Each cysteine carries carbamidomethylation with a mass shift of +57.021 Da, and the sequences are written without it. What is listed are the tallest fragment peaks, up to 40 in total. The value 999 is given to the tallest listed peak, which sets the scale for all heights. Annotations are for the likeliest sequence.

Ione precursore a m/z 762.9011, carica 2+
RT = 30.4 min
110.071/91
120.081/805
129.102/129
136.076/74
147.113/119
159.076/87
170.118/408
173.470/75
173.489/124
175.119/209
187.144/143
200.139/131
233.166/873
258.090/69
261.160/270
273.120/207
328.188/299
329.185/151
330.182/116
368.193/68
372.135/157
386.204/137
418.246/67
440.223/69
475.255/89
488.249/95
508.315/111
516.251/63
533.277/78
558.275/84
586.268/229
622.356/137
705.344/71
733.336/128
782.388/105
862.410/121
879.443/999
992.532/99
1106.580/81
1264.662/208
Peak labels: 147.113 [y1] | 508.315 [y3] | 622.356 [y4] | 782.388 [y5] | 879.443 [y6] | 440.223 [y6^2] | 992.532 [y7] | 1106.580 [y8] | 261.160 [b2] | 533.277 [b5] | 129.102 [y1-H2O] | 862.410 [y6-NH3] | 488.249 [y7-NH3^2] | 330.182 [b3-H2O] | 516.251 [b5-NH3] | 233.166 [a2] | 159.076 [int(SA)] | 258.090 [int(PC)] | 273.120 [int(SAN)] | 329.185 [int(NK[+86.0368])] | 372.135 [int(PCN)] | 386.204 [int(ISAN)] | 586.268 [int(PCNK[+86.0368])] | 733.336 [int(PCNK[+86.0368]F)] | 120.081 [imm. F]
Peptide matches:
- FISANLPCNK[+86.0368]FK	90%
Formula: C70H109N17O19S; Calculated monoisotopic mass: 1523.7806 Da; Backbone bonds with an ion: 8 of 11; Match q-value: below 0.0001; Measured neutral mass: 1523.788 Da; Stretches of unproven order: F1-I2, S3-A4, K10-F11

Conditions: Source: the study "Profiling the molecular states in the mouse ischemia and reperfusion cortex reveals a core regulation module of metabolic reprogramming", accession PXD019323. Taxon: Mus musculus. The protease used was trypsin. Data were collected with HCD fragmentation on Q Exactive Plus.